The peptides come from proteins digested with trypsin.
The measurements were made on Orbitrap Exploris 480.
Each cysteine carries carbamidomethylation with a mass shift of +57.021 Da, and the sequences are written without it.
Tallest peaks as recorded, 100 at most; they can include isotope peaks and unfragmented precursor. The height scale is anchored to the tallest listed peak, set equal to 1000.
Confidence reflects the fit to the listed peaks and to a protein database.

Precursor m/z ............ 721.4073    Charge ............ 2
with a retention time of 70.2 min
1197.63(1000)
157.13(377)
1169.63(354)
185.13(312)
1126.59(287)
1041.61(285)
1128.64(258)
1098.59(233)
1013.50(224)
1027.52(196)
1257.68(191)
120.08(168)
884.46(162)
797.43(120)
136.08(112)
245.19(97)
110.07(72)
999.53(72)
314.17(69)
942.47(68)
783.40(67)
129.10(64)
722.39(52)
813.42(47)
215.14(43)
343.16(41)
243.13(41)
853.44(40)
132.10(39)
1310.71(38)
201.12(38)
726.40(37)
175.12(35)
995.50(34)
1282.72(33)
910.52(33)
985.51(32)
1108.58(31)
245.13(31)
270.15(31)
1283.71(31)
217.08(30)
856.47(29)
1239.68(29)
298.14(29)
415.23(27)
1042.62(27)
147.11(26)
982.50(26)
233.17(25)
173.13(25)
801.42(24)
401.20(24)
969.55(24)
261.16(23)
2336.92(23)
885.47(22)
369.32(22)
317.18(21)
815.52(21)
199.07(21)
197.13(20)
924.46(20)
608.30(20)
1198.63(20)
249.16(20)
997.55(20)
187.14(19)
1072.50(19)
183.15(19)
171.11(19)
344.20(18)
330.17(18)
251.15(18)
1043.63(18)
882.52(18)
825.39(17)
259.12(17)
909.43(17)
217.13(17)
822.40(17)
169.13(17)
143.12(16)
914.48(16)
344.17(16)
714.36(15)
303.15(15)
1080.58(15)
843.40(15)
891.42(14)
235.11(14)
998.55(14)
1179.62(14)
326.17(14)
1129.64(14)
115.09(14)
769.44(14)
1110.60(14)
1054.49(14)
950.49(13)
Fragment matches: y(1)+ = 132.10 | y(2)+ = 245.19 | y(7)+ = 815.52 | y(9)+ = 1041.61 | y(10)+ = 1128.64 | y(11)+ = 1257.68 | b(2)+ = 185.13 | b(3)+ = 314.17 | b(4)+ = 401.20 | b(7)+ = 783.40 | b(9)+ = 1027.52 | b(10)+ = 1126.59 | b(11)+ = 1197.63 | b(12)+ = 1310.71 | y(11)-H2O+ = 1239.68 | b(10)-H2O+ = 1108.58 | b(11)-H2O+ = 1179.62 | a(2)+ = 157.13 | a(9)+ = 999.53 | a(10)+ = 1098.59 | a(11)+ = 1169.63 | a(12)+ = 1282.72 | int VA-CO = 143.12 | int VA = 171.11 | int ES-H2O = 199.07 | int LE-CO = 215.14 | int ES = 217.08 | int PF-CO = 217.13 | int LE = 243.13 | int PF = 245.13 | int LES = 330.17 | int PFV = 344.20 | int PFVA = 415.23 | int PERPFV = 726.40 | imm(F) = 120.08 | y(10)+ isotope = 1129.64 | b(11)+ isotope = 1198.63 | a(12)+ isotope = 1283.71
Suggested sequence: ALESPERPFVAIL
Reliability: 99%
Modifications: none
Elemental formula: C67H108N16O19
Theoretical neutral mass: 1440.7977 Da
Precursor mass error: +1.7 ppm
Backbone bonds with an ion: 9 of 12
Residues the ladder does not order: A1-L2, P5-E6, P8-F9